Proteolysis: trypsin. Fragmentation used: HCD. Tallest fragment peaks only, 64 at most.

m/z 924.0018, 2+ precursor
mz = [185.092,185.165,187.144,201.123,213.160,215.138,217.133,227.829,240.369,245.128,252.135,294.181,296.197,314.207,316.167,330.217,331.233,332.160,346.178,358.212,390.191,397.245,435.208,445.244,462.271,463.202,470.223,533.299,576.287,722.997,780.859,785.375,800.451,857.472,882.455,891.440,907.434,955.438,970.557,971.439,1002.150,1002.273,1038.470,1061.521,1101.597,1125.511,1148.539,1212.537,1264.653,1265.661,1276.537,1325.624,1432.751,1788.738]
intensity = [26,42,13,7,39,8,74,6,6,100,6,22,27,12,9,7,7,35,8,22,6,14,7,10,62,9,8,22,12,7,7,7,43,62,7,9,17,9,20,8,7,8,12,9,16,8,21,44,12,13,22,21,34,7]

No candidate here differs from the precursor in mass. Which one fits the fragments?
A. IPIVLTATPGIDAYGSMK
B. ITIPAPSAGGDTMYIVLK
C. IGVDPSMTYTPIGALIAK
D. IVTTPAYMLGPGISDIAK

Option D. Matches among the b and y ions: 0 for A, 1 for B, 1 for C and 9 for D.

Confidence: secure, 99%
Annotation:
ion	m/z
y3	331.233
y8	800.451
y9	857.472
y10	970.557
y11	1101.597
y12	1264.653
y14	1432.751
b2	213.160
b3	314.207
y2-NH3	201.123
b3-H2O	296.197
b4-H2O	397.245
a2	185.165
int PAY	332.160
int PAYM	463.202
int PGISD	470.223
int PAYML	576.287
y12 isotope	1265.661